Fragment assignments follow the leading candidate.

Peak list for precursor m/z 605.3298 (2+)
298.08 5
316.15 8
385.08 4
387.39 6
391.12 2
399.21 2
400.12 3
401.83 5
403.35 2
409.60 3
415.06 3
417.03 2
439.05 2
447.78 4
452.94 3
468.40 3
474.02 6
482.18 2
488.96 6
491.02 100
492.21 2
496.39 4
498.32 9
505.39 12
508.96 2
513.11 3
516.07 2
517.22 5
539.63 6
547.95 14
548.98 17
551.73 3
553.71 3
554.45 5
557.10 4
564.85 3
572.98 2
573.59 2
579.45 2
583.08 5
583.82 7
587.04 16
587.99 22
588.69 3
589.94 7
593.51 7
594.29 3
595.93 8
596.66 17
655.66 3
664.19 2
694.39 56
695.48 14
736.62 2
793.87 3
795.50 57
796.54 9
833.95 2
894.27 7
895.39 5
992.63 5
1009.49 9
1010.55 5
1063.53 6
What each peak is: 468.40 is y4; 694.39 is y6; 795.50 is y7; 447.78 is y8++; 1009.49 is y9; 505.39 is y9++; 548.98 is y10++; 316.15 is b3; 1063.53 is b10; 298.08 is b3-H2O; 498.32 is b5-H2O; 695.48 is y6 isotope; 796.54 is y7 isotope; 1010.55 is y9 isotope
Putative IDs:
- LSDVTPEHLAK	99%
Formula: C53H88N14O18 | Matched intensity: 39% | Bonds covered: 7 of 10 | Residues whose order the peaks leave open: P6-E7, H8-A10

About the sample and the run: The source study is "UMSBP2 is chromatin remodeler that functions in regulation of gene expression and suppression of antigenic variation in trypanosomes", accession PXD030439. Sample source (organism): Trypanosoma brucei. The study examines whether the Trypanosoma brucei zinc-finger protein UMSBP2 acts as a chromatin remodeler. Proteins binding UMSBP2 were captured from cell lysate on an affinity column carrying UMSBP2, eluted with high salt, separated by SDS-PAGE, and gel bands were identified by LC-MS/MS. Cell lysate passed over TbUMSBP2 affinity column; high-salt eluates separated by SDS-PAGE, bands excised and trypsin-digested; peptides analysed by LC-MS/MS on LTQ Orbitrap. Experimental condition: material: cell lysate; treatment: affinity pull-down with TbUMSBP2 bait; extract: high-salt eluate, SDS-PAGE gel band, tryptic digest. The protease here was trypsin. Spectra were recorded on LTQ Orbitrap using CID fragmentation. The fragment scans are low resolution (about ±0.5 m/z).